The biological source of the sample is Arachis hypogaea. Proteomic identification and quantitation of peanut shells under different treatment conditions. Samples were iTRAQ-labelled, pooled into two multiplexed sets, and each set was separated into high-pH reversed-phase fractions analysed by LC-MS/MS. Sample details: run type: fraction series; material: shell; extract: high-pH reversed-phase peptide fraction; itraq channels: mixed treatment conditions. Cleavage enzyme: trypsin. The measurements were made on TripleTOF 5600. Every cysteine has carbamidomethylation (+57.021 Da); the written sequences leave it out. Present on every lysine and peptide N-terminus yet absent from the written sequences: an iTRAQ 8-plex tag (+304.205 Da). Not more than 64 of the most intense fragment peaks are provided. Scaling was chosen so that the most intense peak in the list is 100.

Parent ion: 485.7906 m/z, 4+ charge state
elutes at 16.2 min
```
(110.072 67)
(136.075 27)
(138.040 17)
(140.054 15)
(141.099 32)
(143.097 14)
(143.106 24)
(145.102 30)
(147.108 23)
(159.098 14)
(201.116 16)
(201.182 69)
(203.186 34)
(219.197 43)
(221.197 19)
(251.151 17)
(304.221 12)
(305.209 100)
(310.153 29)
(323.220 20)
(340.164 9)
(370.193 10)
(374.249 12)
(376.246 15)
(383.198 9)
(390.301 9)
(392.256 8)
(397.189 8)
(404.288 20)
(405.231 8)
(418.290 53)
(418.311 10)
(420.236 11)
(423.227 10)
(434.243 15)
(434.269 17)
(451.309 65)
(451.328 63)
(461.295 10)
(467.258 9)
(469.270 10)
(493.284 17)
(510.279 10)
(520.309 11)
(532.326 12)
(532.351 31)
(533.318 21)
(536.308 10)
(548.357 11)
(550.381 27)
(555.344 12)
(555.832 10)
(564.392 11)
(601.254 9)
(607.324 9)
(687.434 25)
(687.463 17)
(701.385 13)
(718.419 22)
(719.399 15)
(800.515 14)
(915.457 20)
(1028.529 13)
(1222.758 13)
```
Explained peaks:
mz,ion
110.072,imm(H)
305.209,tag ion
390.301,a1
392.256,y4-NH3(2+)
418.290,b1
451.309,y1
532.326,b2
550.381,y2
555.344,y7(2+)
687.434,y3
701.385,b4-NH3
800.515,y4
1222.758,y8
First choice: LNADIATHIHVK (prob. 99%)
Modifications: only the fixed ones; Calculated monoisotopic mass: 1939.1465 Da; Explained intensity: 31%; Bond coverage: 8 of 11; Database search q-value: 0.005; Order not shown by the fragments: A3-D4, A6-H8